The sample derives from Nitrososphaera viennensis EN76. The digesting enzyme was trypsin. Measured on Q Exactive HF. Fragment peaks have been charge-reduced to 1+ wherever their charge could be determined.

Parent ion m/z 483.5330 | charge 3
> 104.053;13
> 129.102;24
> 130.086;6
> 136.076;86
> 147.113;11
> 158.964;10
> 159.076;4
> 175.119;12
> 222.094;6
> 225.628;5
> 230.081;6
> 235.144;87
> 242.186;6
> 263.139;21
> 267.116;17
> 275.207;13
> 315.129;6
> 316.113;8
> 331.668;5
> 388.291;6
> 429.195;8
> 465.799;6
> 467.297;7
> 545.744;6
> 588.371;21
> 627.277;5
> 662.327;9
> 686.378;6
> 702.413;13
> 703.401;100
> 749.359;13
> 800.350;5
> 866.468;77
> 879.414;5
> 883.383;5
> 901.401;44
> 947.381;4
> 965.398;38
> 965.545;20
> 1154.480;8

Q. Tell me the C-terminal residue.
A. Residue: arginine (R).

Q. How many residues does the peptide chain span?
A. The peptide has 11 residues.

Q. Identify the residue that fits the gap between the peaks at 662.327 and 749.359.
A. That is a gap of 87.032, so it matches serine (S) (residue mass 87.032).

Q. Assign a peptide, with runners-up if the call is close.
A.
- MYM[Oxidation]EESPDM[Oxidation]KR (0.90)
- M[Oxidation]YMEESPDM[Oxidation]KR (0.10)
The doubt is over which residue is modified.

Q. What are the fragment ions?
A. 104.05 Imm-M | 136.08 Imm-Y | 175.12 y1 | 225.63 y3++ | 267.12 a2 | 331.67 y5++ | 662.33 y5 | 749.36 y6 | 1154.48 y9

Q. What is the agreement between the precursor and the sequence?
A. The deviation from the calculated m/z of 483.5333 is -0.7 ppm.